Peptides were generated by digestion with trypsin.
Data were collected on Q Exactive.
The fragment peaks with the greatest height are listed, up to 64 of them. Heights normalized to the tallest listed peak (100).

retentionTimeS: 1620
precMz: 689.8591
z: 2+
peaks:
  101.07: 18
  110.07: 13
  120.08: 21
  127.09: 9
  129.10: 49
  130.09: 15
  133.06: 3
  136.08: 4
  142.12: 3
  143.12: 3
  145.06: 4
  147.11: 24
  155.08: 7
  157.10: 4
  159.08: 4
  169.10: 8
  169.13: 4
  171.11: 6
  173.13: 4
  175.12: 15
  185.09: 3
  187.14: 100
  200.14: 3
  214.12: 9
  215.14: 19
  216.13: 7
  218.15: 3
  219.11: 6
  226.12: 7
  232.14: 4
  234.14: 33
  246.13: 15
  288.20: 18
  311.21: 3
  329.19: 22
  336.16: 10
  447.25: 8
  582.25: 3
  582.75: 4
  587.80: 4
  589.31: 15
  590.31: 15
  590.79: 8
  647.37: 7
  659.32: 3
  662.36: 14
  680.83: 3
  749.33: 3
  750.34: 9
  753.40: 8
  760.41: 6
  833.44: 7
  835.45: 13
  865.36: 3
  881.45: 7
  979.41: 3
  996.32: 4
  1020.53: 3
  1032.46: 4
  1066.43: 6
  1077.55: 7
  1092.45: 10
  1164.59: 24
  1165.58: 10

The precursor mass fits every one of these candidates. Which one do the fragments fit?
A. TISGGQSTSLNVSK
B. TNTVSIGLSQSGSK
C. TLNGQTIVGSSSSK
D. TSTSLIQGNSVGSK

Option A, TISGGQSTSLNVSK. Matching b and y ions: 9 for A, 2 for B, 4 for C and 2 for D.

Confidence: highly likely, 90%
Assigned peaks: 101.07 -> Q immonium; 129.10 -> y1-H2O; 130.09 -> y1-NH3; 147.11 -> y1; 187.14 -> a2; 215.14 -> b2; 216.13 -> y2-H2O; 234.14 -> y2; 447.25 -> y4; 647.37 -> y6; 835.45 -> y8; 1020.53 -> y10; 1077.55 -> y11; 1164.59 -> y12